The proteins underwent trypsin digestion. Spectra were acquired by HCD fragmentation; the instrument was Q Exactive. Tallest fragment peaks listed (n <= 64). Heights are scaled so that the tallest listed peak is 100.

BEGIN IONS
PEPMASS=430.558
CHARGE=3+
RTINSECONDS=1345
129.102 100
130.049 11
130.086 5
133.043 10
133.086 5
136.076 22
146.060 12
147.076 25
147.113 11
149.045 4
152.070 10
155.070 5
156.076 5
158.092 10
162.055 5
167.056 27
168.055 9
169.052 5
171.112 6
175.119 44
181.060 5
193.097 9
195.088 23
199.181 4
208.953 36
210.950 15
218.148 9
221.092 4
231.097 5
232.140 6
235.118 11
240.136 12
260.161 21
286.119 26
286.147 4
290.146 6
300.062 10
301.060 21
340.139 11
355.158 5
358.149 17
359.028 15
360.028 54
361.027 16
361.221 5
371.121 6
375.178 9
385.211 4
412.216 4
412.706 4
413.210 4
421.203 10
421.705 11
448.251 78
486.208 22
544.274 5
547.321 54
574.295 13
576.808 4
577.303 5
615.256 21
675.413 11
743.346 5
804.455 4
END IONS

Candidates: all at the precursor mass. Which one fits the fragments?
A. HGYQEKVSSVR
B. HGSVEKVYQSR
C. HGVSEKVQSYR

Answer: A
Counting the matched b and y ions gives 13 for A, 3 for B and 3 for C.

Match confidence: 99%
Peaks accounted for: 136.076 (Imm-Y), 158.092 (y1-NH3), 175.119 (y1), 195.088 (b2), 340.139 (b3-H2O), 358.149 (b3), 361.221 (y3), 412.706 (b7-H2O++), 413.210 (b7-H2O++ 13C), 421.705 (b7++), 448.251 (y4), 486.208 (b4), 547.321 (y5), 576.808 (y10++), 615.256 (b5), 675.413 (y6), 743.346 (b6), 804.455 (y7)